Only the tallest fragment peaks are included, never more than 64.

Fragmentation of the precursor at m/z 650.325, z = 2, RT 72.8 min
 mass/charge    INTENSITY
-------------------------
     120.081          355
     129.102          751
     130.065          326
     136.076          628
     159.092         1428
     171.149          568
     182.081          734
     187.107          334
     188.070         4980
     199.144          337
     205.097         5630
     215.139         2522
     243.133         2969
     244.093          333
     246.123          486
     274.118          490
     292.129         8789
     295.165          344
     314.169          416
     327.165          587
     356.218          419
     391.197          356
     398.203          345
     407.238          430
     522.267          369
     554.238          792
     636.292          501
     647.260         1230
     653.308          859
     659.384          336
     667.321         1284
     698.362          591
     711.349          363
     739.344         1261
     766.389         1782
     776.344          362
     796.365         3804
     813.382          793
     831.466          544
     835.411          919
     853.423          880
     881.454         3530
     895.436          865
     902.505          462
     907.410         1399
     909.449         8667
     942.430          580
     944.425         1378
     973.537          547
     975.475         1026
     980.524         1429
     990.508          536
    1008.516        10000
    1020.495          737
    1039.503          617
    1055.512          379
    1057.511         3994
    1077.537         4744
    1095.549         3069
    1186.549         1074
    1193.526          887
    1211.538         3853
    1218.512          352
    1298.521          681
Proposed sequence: LELMDHGIVSW
Probability: 99%
Share of listed intensity explained: 68%; Bonds covered: 10 of 10; Protein's organism: Homo sapiens; Measured neutral mass: 1298.635 Da; Order not shown by the fragments: none
Ion assignments: b9 = 1008.516, y2 = 292.129, b8 = 909.449, y1 = 205.097, b10-H2O = 1077.537, y9 = 1057.511, b7 = 796.365, a8 = 881.454, b10 = 1095.549, b2 = 243.133, a2 = 215.139, a9 = 980.524, immonium W = 159.092, y8 = 944.425, b6 = 739.344, y10 = 1186.549, y7 = 813.382, y9-H2O = 1039.503, y6 = 698.362, b9-H2O = 990.508, y2-H2O = 274.118, HGIV internal = 407.238, b3 = 356.218, a6 = 711.349, y3 = 391.197, VS internal = 187.107

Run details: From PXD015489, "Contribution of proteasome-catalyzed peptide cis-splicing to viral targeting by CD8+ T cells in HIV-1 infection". Sample origin: Homo sapiens. Conditions of this sample: strain: C8166; material: T cell line cells; treatment: uninfected; extract: HLA class I-bound peptides (W6/32 immunoprecipitation). Note that the peptides were measured with no protease digestion. MS used: Orbitrap Fusion Lumos.